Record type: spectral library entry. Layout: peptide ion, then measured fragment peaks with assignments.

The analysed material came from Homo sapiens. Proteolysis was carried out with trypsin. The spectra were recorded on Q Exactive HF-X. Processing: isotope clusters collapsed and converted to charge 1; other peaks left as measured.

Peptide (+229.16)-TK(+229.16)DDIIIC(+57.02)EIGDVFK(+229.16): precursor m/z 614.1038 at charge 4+
m/z: 102.055; Int: 87 immonium E
m/z: 104.053; Int: 29
m/z: 110.071; Int: 93
m/z: 120.081; Int: 220 immonium F
m/z: 133.043; Int: 95 immonium C(cam)
m/z: 136.076; Int: 72
m/z: 159.092; Int: 55
m/z: 173.150; Int: 23
m/z: 175.119; Int: 26
m/z: 176.160; Int: 18
m/z: 183.113; Int: 27
m/z: 187.108; Int: 43
m/z: 197.129; Int: 30
m/z: 199.072; Int: 27
m/z: 215.140; Int: 26
m/z: 230.171; Int: 320 whole tag
m/z: 248.181; Int: 50
m/z: 262.086; Int: 32 int(C(+57.02)E-CO)
m/z: 269.125; Int: 18
m/z: 274.123; Int: 21 int(IC(+57.02))
m/z: 286.141; Int: 28 int(IGD)
m/z: 290.081; Int: 89 int(C(+57.02)E)
m/z: 301.208; Int: 27
m/z: 376.277; Int: 442 y(1)+
m/z: 400.277; Int: 24
m/z: 403.165; Int: 30 int(IC(+57.02)E)
m/z: 414.292; Int: 20
m/z: 463.308; Int: 26
m/z: 485.330; Int: 45
m/z: 489.361; Int: 53
m/z: 523.345; Int: 600 y(2)+
m/z: 586.378; Int: 30
m/z: 608.308; Int: 19
m/z: 622.414; Int: 115 y(3)+
m/z: 636.430; Int: 21
m/z: 645.361; Int: 73
m/z: 723.461; Int: 22
m/z: 737.351; Int: 48
m/z: 737.441; Int: 55 y(4)+
m/z: 758.445; Int: 32
m/z: 794.464; Int: 176 y(5)+
m/z: 803.504; Int: 128 b(3)+
m/z: 918.532; Int: 863 b(4)+
m/z: 1003.624; Int: 25 a(5)+
m/z: 1031.617; Int: 740 b(5)+
m/z: 1061.630; Int: 21
m/z: 1116.705; Int: 205 a(6)+
m/z: 1144.701; Int: 999 b(6)+
m/z: 1209.643; Int: 36
m/z: 1209.743; Int: 27
m/z: 1227.807; Int: 18
m/z: 1229.790; Int: 39 a(7)+
m/z: 1257.785; Int: 411 b(7)+
m/z: 1326.808; Int: 252
m/z: 1344.828; Int: 30
m/z: 1351.829; Int: 28
m/z: 1370.838; Int: 23
m/z: 1389.822; Int: 80 a(8)+
m/z: 1417.816; Int: 145 b(8)+
m/z: 1455.849; Int: 97
m/z: 1518.866; Int: 33 a(9)+
m/z: 1546.859; Int: 200 b(9)+
m/z: 1565.907; Int: 22
m/z: 1831.992; Int: 29 b(12)+
Certainty: secure

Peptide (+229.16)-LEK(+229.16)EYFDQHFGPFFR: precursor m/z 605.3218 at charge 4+
m/z: 101.071; Int: 48 immonium Q
m/z: 110.072; Int: 798 immonium H
m/z: 112.087; Int: 18 immonium R-NH3
m/z: 115.087; Int: 15
m/z: 120.081; Int: 336 immonium F
m/z: 136.076; Int: 68 immonium Y
m/z: 155.082; Int: 50 int(GP)
m/z: 158.093; Int: 36 y(1)-NH3+
m/z: 175.119; Int: 139 y(1)+
m/z: 176.082; Int: 22
m/z: 190.098; Int: 24
m/z: 217.134; Int: 50 int(PF-CO)
m/z: 220.120; Int: 36
m/z: 221.104; Int: 99
m/z: 230.171; Int: 162 whole tag
m/z: 245.129; Int: 38 int(PF)
m/z: 248.115; Int: 28
m/z: 249.099; Int: 109
m/z: 257.141; Int: 41 int(HF-CO)
m/z: 262.156; Int: 19
m/z: 285.136; Int: 35 int(HF)
m/z: 302.151; Int: 61 int(FGP)
m/z: 305.162; Int: 68 y(2)-NH3+
m/z: 315.260; Int: 24 a(1)+
m/z: 322.188; Int: 27 y(2)+
m/z: 343.255; Int: 40 b(1)+
m/z: 376.276; Int: 22
m/z: 400.277; Int: 19
m/z: 421.225; Int: 42
m/z: 449.220; Int: 15 int(FGPF)
m/z: 452.230; Int: 15 y(3)-NH3+
m/z: 469.256; Int: 17 y(3)+
m/z: 472.298; Int: 39 b(2)+
m/z: 499.345; Int: 29
m/z: 549.284; Int: 38 y(4)-NH3+
m/z: 566.310; Int: 131 y(4)+
m/z: 623.332; Int: 429 y(5)+
m/z: 753.376; Int: 20 y(6)-NH3+
m/z: 770.401; Int: 379 y(6)+
m/z: 780.385; Int: 15
m/z: 829.557; Int: 65 b(3)+
m/z: 907.461; Int: 59 y(7)+
m/z: 930.604; Int: 69 a(4)+
m/z: 958.600; Int: 253 b(4)+
m/z: 1017.506; Int: 29
m/z: 1041.515; Int: 16
m/z: 1093.669; Int: 119 a(5)+
m/z: 1111.610; Int: 16
m/z: 1121.664; Int: 222 b(5)+
m/z: 1227.637; Int: 147
m/z: 1240.738; Int: 61 a(6)+
m/z: 1268.733; Int: 99 b(6)+
m/z: 1285.758; Int: 50
m/z: 1311.775; Int: 42
m/z: 1354.692; Int: 29
m/z: 1383.761; Int: 999 b(7)+
m/z: 1400.787; Int: 137
m/z: 1483.825; Int: 136 a(8)+
m/z: 1494.809; Int: 26
m/z: 1511.819; Int: 271 b(8)+
m/z: 1585.847; Int: 28
m/z: 1603.862; Int: 28
m/z: 1605.889; Int: 17
m/z: 1620.884; Int: 22
Certainty: secure

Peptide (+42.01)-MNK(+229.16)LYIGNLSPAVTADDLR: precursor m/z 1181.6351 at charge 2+
m/z: 110.072; Int: 16
m/z: 112.087; Int: 20 immonium R-NH3
m/z: 136.076; Int: 22 immonium Y
m/z: 156.114; Int: 24
m/z: 158.093; Int: 45 y(1)-NH3+
m/z: 169.098; Int: 44 int(PA)
m/z: 173.150; Int: 18
m/z: 175.120; Int: 251 y(1)+
m/z: 186.153; Int: 15
m/z: 188.160; Int: 17
m/z: 201.124; Int: 23 int(LS)
m/z: 230.171; Int: 382 whole tag
m/z: 256.130; Int: 22 int(SPA)
m/z: 268.166; Int: 31 int(PAV)
m/z: 271.177; Int: 59 y(2)-NH3+
m/z: 288.204; Int: 999 y(2)+
m/z: 302.099; Int: 17 int(ADD)
m/z: 313.245; Int: 28
m/z: 351.205; Int: 20
m/z: 369.214; Int: 23 int(LSPA)
m/z: 376.276; Int: 18
m/z: 386.205; Int: 19 y(3)-NH3+
m/z: 403.147; Int: 20 int(TADD)
m/z: 403.231; Int: 218 y(3)+
m/z: 518.259; Int: 20 y(4)+
m/z: 589.296; Int: 28 y(5)+
m/z: 617.366; Int: 141 a(3)+
m/z: 626.335; Int: 22
m/z: 645.361; Int: 335 b(3)+
m/z: 670.306; Int: 23
m/z: 690.344; Int: 53 y(6)+
m/z: 730.451; Int: 135 a(4)+
m/z: 758.445; Int: 323 b(4)+
m/z: 789.411; Int: 18 y(7)+
m/z: 893.515; Int: 110 a(5)+
m/z: 921.510; Int: 324 b(5)+
m/z: 957.503; Int: 109 y(9)+
m/z: 1006.598; Int: 50 a(6)+
m/z: 1034.594; Int: 155 b(6)+
m/z: 1044.535; Int: 75 y(10)+
m/z: 1091.615; Int: 48 b(7)+
m/z: 1157.620; Int: 37 y(11)+
m/z: 1160.633; Int: 17
m/z: 1177.664; Int: 20 a(8)+
m/z: 1205.658; Int: 127 b(8)+
m/z: 1254.638; Int: 16 y(12)-NH3+
m/z: 1271.661; Int: 27 y(12)+
m/z: 1290.746; Int: 19 a(9)+
m/z: 1311.667; Int: 17 y(13)-NH3+
m/z: 1318.742; Int: 80 b(9)+
m/z: 1328.684; Int: 185 y(13)+
m/z: 1377.784; Int: 20 a(10)+
m/z: 1405.774; Int: 70 b(10)+
m/z: 1441.767; Int: 97 y(14)+
m/z: 1604.833; Int: 106 y(15)+
m/z: 1717.917; Int: 41 y(16)+
m/z: 2075.071; Int: 16 b(17)+
m/z: 2075.177; Int: 23 y(17)+
m/z: 2189.124; Int: 34
m/z: 2189.220; Int: 23 y(18)+
m/z: 2205.145; Int: 46
m/z: 2207.150; Int: 100
m/z: 2345.254; Int: 65
m/z: 2362.272; Int: 369 precursor+
Certainty: secure